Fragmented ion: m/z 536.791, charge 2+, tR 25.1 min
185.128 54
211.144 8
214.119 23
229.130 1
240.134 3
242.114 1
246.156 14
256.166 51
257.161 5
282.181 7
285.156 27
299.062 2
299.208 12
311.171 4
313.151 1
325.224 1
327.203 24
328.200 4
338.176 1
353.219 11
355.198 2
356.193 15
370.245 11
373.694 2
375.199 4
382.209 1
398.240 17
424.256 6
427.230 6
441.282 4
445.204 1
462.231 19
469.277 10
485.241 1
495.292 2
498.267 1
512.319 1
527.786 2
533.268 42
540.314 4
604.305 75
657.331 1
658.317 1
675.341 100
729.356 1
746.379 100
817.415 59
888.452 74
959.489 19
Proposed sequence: LAAAAAAASEAR
Est. probability: 99%
Next best: none found
Molecular formula: C44H77N15O16 | Calculated mass: 1071.5673 Da | Residues whose order the peaks leave open: A11-R12
Peak identities: 746.379 = y8; 675.341 = y7; 604.305 = y6; 888.452 = y10; 817.415 = y9; 185.128 = b2; 256.166 = b3; 533.268 = y5; 285.156 = AAAA internal; 327.203 = b4; 214.119 = AAA internal; 462.231 = y4; 959.489 = y11; 398.240 = b5; 246.156 = y2; 299.208 = a4; 370.245 = a5; 469.277 = b6; 540.314 = b7; 441.282 = a6; 375.199 = y3; 373.694 = y8²⁺; 527.786 = p-H2O²⁺; 229.130 = y2-NH3; 657.331 = y7-H2O; 512.319 = a7; 658.317 = y7-NH3; 338.176 = y7²⁺; 445.204 = y4-NH3; 729.356 = y8-NH3

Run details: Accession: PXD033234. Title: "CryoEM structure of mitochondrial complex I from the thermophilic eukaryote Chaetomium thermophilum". The sample was taken from Thermochaetoides thermophila. Digested with trypsin. The instrument was Orbitrap Fusion Lumos, and the fragmentation method was HCD.